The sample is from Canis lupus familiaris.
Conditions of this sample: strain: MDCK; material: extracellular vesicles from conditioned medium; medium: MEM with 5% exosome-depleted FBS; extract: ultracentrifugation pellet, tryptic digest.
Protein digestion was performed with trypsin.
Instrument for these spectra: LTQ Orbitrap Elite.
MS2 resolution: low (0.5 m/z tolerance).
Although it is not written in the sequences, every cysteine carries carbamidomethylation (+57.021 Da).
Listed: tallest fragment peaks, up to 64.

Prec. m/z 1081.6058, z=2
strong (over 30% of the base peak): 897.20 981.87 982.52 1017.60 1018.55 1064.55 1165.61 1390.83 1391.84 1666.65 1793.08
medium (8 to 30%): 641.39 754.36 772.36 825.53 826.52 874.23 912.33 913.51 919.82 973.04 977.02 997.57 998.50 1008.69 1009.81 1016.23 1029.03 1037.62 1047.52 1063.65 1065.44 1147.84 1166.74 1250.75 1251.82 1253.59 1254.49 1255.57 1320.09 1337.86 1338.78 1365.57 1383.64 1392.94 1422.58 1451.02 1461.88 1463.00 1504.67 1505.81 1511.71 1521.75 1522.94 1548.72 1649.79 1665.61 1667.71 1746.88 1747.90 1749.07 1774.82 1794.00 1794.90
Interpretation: SGPKPFSAPKPGVSPSPKPTAK - firm
Mods: none
Chemical formula: C99H160N26O28
Calculated mass: 2161.1895 Da
Mass error: +3.5 ppm
Matched intensity: 42%
Protein match: Adenylyl cyclase-associated protein (CAP1, A0A8C0YXX5)
Protein positions: 295-316
Taxon: Canis lupus
Residues whose order the peaks leave open: S1-G2, P3-K4, P5-S7, P9-K10, P11-V13, P15-S16, P17-K18, P19-T20
Ions assigned:
641.39 y6
825.53 y8
1165.61 y12
1390.83 y14
1461.88 y15
1793.08 y18
897.20 y18++
1009.81 y20++
772.36 b8
997.57 b10
1250.75 b13
1337.86 b14
1521.75 b16
1746.88 b18
973.04 b20++
1008.69 b21++
754.36 b8-H2O
998.50 b10 M+1
1166.74 y12 M+1
1338.78 b14 M+1
1391.84 y14 M+1
1463.00 y15 M+1
1522.94 b16 M+1
1747.90 b18 M+1
1794.00 y18 M+1